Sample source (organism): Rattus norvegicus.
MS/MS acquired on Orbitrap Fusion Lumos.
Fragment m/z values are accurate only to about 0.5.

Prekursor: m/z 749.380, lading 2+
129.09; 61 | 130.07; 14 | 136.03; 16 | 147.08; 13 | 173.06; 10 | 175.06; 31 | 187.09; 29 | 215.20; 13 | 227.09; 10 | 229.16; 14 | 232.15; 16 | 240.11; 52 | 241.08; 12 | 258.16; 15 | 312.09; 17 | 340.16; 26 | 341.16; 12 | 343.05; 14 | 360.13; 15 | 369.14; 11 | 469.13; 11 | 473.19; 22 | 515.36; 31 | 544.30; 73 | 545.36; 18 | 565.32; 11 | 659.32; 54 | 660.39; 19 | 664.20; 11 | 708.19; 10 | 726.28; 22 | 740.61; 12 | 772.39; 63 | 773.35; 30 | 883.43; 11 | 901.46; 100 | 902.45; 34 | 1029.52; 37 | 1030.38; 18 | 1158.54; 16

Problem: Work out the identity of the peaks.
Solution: 175.06 is y1 | 232.15 is y2 | 241.08 is b2 | 312.09 is a3 | 340.16 is b3 | 343.05 is y3-NH3 | 360.13 is y3 | 469.13 is b4 | 473.19 is y4 | 515.36 is y9(2+) | 544.30 is y5 | 545.36 is y5 iso1 | 659.32 is y6 | 660.39 is y6 iso1 | 708.19 is b6-H2O | 726.28 is b6 | 740.61 is precursor-H2O(2+) | 772.39 is y7 | 773.35 is y7 iso1 | 883.43 is y8-H2O | 901.46 is y8 | 902.45 is y8 iso1 | 1029.52 is y9 | 1030.38 is y9 iso1 | 1158.54 is y10

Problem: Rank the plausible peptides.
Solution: [-17.0265]-QEVEKELDALQGR
Reliability: 0.99

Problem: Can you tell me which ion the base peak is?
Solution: You are looking at y8 at m/z 901.46, which corresponds to the last 8 residues (ELDALQGR), charge 1+.